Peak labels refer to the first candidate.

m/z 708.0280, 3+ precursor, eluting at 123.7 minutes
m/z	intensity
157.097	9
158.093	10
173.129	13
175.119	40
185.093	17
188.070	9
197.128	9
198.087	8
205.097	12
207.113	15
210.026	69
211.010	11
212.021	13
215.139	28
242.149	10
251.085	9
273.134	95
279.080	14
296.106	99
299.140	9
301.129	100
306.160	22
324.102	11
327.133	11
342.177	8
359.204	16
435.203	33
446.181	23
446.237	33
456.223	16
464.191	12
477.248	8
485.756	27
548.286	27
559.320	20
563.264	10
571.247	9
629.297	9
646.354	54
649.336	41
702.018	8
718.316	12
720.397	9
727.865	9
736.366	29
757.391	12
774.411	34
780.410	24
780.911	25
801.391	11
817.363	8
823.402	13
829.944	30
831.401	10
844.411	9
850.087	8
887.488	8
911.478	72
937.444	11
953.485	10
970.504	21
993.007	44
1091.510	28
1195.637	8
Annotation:
158.093 → y1-NH3
175.119 → y1
273.134 → a2
301.129 → b2
446.181 → b3-H2O
464.191 → b3
477.248 → y8-NH3 2+
485.756 → y8 2+
563.264 → b4
629.297 → y5-NH3
702.018 → p-H2O 3+
780.410 → y13 2+
780.911 → y13 2+ isotope
823.402 → b14-NH3 2+
829.944 → y14 2+
911.478 → y15 2+
953.485 → y8-NH3
970.504 → y8
993.007 → y16 2+
ID: HYYVFSILEPNIEGRER
ID confidence: probable
Mods: none | Elemental formula: C97H144N26O28 | Calculated monoisotopic mass: 2121.0643 Da | Precursor mass error: -1.0 ppm | Cleavages seen: 6 of 16 | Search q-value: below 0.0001 | Precursor neutral mass: 2121.062 Da

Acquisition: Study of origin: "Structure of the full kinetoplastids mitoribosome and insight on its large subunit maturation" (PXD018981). Organisms in this study: Leishmania tarentolae and Trypanosoma cruzi cruzi. The protease here was trypsin. Instrument: Q Exactive (fragmentation by HCD).